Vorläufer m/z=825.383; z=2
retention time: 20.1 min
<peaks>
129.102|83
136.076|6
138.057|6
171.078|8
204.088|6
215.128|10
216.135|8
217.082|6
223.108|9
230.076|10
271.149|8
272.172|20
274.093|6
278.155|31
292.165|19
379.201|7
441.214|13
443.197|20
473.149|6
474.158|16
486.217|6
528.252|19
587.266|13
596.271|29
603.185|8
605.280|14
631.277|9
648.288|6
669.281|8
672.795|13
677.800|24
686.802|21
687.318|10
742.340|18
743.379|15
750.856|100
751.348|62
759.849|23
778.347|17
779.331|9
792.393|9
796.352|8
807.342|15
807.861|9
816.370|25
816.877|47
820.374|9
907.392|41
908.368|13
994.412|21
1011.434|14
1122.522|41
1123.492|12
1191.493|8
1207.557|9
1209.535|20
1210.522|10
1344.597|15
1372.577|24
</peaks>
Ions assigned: {"y2 +KM": 278.16, "y3 +Y": 441.21, "y4 +S": 528.25, "y6 +SK": 743.38, "y10": 1207.56, "b2 +NR": 271.15, "b4 +GD": 443.20, "b6 +ST": 631.28, "b7 +F": 778.35, "b8 +E": 907.39, "b9 +S": 994.41, "b10 +K": 1122.52, "b11 +S": 1209.54, "b11++": 605.28, "b12++ +Y": 686.80, "b13++ +K": 750.86, "y13-NH3++": 759.85, "b11-H2O++": 596.27, "b12-H2O++": 677.80, "b13-NH3++": 742.34, "precursor-H2O++": 816.37, "precursor-NH3++": 816.88, "int. SK": 216.14, "int. ES": 217.08, "int. YK": 292.17, "immonium Y": 136.08}
Proposed peptide: NRGDSTFESKSYKM - secure
Mods: none
Molecular formula: C69H108N20O25S
Calculated mass: 1648.7515 Da
Intensity explained: 56%
Bond coverage: 10 of 13
Organism: Homo sapiens
Neutral mass: 1648.751 Da

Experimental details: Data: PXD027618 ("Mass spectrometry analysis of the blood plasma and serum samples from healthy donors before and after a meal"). Source organism: Homo sapiens. Conditions of this sample: material: blood serum; clinical group: healthy; extract: endogenous peptides (below 10 kDa ultrafiltrate, C18 desalted). Which protease was used? None; the peptides were measured undigested. What were the spectra measured on? Q Exactive HF.